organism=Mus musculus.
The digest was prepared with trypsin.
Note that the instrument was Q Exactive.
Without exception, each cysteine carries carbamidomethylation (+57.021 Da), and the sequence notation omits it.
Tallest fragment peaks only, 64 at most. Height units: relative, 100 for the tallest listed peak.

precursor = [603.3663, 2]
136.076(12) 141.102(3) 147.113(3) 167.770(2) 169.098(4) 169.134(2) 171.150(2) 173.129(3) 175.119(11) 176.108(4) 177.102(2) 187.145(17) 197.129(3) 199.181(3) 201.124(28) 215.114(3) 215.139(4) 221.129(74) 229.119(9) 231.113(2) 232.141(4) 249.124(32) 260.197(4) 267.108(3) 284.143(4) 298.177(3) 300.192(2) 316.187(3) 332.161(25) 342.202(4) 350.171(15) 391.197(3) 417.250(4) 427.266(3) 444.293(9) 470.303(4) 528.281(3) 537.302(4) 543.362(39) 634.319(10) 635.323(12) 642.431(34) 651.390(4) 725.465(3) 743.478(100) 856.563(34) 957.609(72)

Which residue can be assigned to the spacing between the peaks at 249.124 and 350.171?
The spacing of 101.047 matches threonine (T), whose residue mass is 101.048.

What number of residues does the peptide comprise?
Length: 11 residues.

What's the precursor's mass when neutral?
In daltons, 1204.718, from (m/z − 1.00728) × 2.

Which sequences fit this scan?
TFTITVVVIGR (99%)

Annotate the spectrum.
743.478: y7 | 221.129: a2 | 957.609: y9 | 543.362: y5 | 642.431: y6 | 856.563: y8 | 249.124: b2 | 201.124: internal TV | 332.161: b3-H2O | 187.145: internal TI-CO | 350.171: b3 | 175.119: y1 | 444.293: y4 | 215.139: internal TI | 232.141: y2 | 470.303: y9-H2O++ | 316.187: internal TIT | 298.177: internal TIT-H2O | 173.129: internal TV-CO | 725.465: y7-H2O | 197.129: internal TI-H2O | 215.114: y2-NH3 | 427.266: y4-NH3 | 300.192: internal TVV | 231.113: b2-H2O

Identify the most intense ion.
The ion y7 gives the peak at m/z 743.478; it corresponds to the last 7 residues (TVVVIGR), charge 1+.

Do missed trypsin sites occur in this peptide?
Missed cleavages: none.

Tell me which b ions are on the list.
b2 and b3.

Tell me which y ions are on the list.
y1, y2, y4, y5, y6, y7, y8 and y9.